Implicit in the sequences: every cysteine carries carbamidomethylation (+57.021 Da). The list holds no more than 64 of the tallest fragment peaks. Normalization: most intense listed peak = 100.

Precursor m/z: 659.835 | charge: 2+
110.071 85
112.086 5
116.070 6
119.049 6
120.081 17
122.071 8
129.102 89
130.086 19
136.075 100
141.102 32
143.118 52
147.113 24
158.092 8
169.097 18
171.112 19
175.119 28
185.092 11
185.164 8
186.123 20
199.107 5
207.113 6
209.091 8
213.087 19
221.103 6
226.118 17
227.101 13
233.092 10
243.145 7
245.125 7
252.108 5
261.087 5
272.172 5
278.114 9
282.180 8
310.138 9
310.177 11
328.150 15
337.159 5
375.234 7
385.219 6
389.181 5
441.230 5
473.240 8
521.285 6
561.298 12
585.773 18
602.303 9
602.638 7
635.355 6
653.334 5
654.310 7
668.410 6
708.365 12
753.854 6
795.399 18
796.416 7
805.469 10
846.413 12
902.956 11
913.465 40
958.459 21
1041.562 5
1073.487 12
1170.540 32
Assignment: YNKPETIYYK
How sure: 99%
Mods: none
Molecular formula: C63H91N13O18
Monoisotopic mass: 1317.6605 Da
Share of listed intensity explained: 34%
Backbone bonds with an ion: 5 of 9
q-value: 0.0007
Source protein: Bromodomain-containing protein 7 (BRD7, Q9NPI1)
Residues: 210-219
Neutral mass: 1317.655 Da
What each peak is: [(147.113, "y1 +K"), (310.177, "y2 +Y"), (473.240, "y3 +Y"), (913.465, "y7"), (1041.562, "y8 +K"), (521.285, "y8^2"), (278.114, "b2 +YN"), (129.102, "y1-18"), (130.086, "y1-17"), (261.087, "b2-17"), (389.181, "b3-17"), (310.138, "internal PET-18"), (328.150, "internal PET"), (136.075, "Imm-Y")]

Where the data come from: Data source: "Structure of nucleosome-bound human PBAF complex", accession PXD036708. Source organism: Homo sapiens. Sample details: strain: Expi293F; material: purified recombinant PBAF complex bound to acetylated nucleosome; treatment: DSS cross-linking with ADP-BeF3. The digestion used trypsin. Fragmentation was carried out by HCD, with Q Exactive as the instrument.